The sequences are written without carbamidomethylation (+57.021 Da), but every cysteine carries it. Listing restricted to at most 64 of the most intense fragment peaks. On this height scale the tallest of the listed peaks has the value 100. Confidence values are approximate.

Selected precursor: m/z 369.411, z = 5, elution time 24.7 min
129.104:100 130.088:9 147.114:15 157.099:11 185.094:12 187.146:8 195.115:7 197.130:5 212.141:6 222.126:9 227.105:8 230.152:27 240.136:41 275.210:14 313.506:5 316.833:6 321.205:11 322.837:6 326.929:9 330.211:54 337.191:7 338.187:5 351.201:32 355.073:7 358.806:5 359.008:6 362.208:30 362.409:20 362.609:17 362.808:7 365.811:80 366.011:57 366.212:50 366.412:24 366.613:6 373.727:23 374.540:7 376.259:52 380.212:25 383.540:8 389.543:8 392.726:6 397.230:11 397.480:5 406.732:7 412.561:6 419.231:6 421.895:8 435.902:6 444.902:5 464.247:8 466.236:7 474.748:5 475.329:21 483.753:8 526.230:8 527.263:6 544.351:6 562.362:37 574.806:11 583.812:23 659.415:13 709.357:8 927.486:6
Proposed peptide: EKPEKDKEISPSVTKK
Confidence in the match: 90%
Modifications: none
Monoisotopic mass: 1842.0098 Da
Bond coverage: 7 of 15
Species: Homo sapiens
Residues whose order the peaks leave open: E1-I9
Fragment annotation: y1-H2O at 129.104 | y1-NH3 at 130.088 | y1 at 147.114 | int(SP-CO) at 157.099 | int(SP) at 185.094 | int(PE) at 227.105 | a2 at 230.152 | b2-H2O at 240.136 | y2 at 275.210 | y6-H2O(2+) at 321.205 | y6(2+) at 330.211 | b3-H2O at 337.191 | precursor-H2O(5+) at 365.811 | precursor-NH3(5+) at 366.011 | precursor-NH3(5+) iso1 at 366.212 | precursor-NH3(5+) iso2 at 366.412 | precursor-NH3(5+) iso3 at 366.613 | y7(2+) at 373.727 | y3 at 376.259 | b7-H2O(2+) at 419.231 | b4-H2O at 466.236 | y4 at 475.329 | b8-H2O(2+) at 483.753 | y5-H2O at 544.351 | y5 at 562.362 | b10-H2O(2+) at 583.812 | y6 at 659.415 | b6-H2O at 709.357

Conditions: The sample is from Homo sapiens. Digestion was done with trypsin. Method used for fragmentation: HCD.